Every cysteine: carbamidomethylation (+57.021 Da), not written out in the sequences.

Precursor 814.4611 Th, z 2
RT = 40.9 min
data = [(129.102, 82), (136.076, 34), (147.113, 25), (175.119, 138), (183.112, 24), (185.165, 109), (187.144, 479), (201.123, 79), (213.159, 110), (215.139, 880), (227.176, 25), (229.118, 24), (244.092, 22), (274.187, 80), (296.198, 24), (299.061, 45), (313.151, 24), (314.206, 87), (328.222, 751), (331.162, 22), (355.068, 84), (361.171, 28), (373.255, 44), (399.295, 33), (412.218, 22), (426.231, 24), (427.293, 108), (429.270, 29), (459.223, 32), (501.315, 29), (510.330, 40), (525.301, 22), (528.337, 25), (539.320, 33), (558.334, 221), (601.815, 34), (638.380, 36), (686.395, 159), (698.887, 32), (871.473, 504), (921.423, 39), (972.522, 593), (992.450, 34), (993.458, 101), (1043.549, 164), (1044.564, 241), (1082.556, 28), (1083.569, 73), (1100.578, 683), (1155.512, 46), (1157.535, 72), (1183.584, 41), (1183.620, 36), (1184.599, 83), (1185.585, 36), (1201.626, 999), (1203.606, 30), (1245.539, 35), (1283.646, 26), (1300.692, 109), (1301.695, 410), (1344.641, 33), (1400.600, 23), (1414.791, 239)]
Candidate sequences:
1. TILVTGATGQQGGAVVR (99%)
Formula: C69H122N22O23 | Theoretical neutral mass: 1626.9053 Da | Error: +1.4 ppm | Cleavages seen: 13 of 16 | Source protein: NmrA-like domain-containing protein (SMACR_05656, A0A8S8ZG92) | Taxon: Sordaria macrospora | Precursor neutral mass: 1626.908 Da
Assigned peaks:
  175.119 y(1) +R
  274.187 y(2) +V
  373.255 y(3) +V
  501.315 y(5) +GA
  558.334 y(6) +G
  686.395 y(7) +Q
  871.473 y(9) +GQ
  972.522 y(10) +T
  1043.549 y(11) +A
  1100.578 y(12) +G
  1201.626 y(13) +T
  1300.692 y(14) +V
  215.139 b(2) +TI
  328.222 b(3) +L
  427.293 b(4) +V
  528.337 b(5) +T
  1183.620 y(13)-H2O
  1184.599 y(13)-NH3
  510.330 b(5)-H2O
  638.380 b(7)-H2O
  187.144 a(2)
  399.295 a(4)
  183.112 int. VT-H2O
  185.165 int. LV-CO
  201.123 int. VT
  213.159 int. LV
  227.176 int. IL
  296.198 int. LVT-H2O
  314.206 int. LVT
  331.162 int. TGAT

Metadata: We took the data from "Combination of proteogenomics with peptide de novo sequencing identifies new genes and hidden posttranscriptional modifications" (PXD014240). The sample was obtained from Sordaria macrospora. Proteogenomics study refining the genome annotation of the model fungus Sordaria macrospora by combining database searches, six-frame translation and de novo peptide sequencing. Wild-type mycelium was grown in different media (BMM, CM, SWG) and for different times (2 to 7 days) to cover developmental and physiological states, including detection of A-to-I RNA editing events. Recorded for this sample: strain: R19027 (wild type); genotype: wild type; genome: PRJNA391581; material: mycelium; time: 7 days; medium: BMM liquid medium; method: trypsin digestion, pH 8. The proteins had been digested by trypsin.